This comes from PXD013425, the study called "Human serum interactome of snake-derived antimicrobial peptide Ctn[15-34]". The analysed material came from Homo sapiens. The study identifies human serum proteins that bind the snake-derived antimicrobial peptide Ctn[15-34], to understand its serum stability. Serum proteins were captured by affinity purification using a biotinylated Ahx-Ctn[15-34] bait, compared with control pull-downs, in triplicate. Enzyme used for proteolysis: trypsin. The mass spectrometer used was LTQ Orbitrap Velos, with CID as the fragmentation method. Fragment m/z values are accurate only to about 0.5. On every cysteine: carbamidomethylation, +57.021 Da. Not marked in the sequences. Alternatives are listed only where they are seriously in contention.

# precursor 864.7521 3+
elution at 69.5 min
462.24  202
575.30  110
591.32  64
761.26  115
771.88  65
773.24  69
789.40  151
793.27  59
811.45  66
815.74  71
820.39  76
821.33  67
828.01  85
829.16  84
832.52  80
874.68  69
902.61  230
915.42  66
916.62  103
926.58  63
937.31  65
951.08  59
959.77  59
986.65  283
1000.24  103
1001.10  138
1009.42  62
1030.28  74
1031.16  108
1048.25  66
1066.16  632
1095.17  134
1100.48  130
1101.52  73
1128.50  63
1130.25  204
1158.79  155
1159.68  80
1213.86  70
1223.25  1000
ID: STAAM(+15.99)STYTGIFTDQVLS(+27.99)VLKGEE - less likely
Ion assignments:
462.24  202 "y(4)"
575.30  110 "y(5)"
591.32  64 "unknown"
761.26  115 "unknown"
771.88  65 "unknown"
773.24  69 "unknown"
789.40  151 "y(7)"
793.27  59 "unknown"
811.45  66 "unknown"
815.74  71 "unknown"
820.39  76 "unknown"
821.33  67 "unknown"
828.01  85 "unknown"
829.16  84 "unknown"
832.52  80 "unknown"
874.68  69 "unknown"
902.61  230 "b(17)++ or y(8)"
915.42  66 "unknown"
916.62  103 "unknown"
926.58  63 "unknown"
937.31  65 "unknown"
951.08  59 "b(18)-H2O++"
959.77  59 "unknown"
986.65  283 "unknown"
1000.24  103 "unknown"
1001.10  138 "unknown"
1009.42  62 "b(19)++"
1030.28  74 "unknown"
1031.16  108 "unknown"
1048.25  66 "unknown"
1066.16  632 "b(20)++"
1095.17  134 "unknown"
1100.48  130 "b(11)"
1101.52  73 "b(11) M+1"
1128.50  63 "unknown"
1130.25  204 "b(21)++"
1158.79  155 "b(22)++"
1159.68  80 "unknown"
1213.86  70 "unknown"
1223.25  1000 "b(23)++"